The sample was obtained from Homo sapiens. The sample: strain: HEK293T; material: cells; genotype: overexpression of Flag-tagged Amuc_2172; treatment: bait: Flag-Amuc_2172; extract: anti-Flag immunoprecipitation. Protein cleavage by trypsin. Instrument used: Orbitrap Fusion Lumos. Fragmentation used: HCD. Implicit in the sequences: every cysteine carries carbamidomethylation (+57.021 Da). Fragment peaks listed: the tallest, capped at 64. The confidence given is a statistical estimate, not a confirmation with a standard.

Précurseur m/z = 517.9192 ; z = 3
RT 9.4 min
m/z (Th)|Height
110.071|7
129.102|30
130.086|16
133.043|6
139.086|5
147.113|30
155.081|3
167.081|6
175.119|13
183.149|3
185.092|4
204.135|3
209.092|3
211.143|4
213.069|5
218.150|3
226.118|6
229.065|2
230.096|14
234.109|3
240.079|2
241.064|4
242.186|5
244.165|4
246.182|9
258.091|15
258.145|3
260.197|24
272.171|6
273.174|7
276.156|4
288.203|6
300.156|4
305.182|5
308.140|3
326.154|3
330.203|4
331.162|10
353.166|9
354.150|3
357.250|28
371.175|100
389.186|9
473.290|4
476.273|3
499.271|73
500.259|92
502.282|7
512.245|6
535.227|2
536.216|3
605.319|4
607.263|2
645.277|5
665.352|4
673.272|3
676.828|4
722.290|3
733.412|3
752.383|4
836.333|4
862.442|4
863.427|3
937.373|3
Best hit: QATHDHEKETEVK 99%
Modifications: none
Formula: C64H102N20O25
Theoretical neutral mass: 1550.7325 Da
Mass error: +2.1 ppm
Share of listed intensity explained: 32%
Cleavages seen: 7 of 12
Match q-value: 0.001
Protein match: High mobility group protein 20A (HMG20A, Q9NP66)
Precursor neutral mass: 1550.736 Da
Order not shown by the fragments: Q1-A2, T3-D5, H6-E7, T10-E11
Peak annotations: 110.071 [imm H]; 129.102 [y1-H2O+]; 130.086 [y1-NH3+]; 147.113 [y1+]; 246.182 [y2+]; 476.273 [y4+]; 500.259 [y8++]; 512.245 [precursor-NH3+++]; 535.227 [b5-H2O+]; 536.216 [b5-NH3+]; 605.319 [y5+]; 645.277 [b11-NH3++]; 673.272 [b6-NH3+]; 676.828 [y11++]; 733.412 [y6+]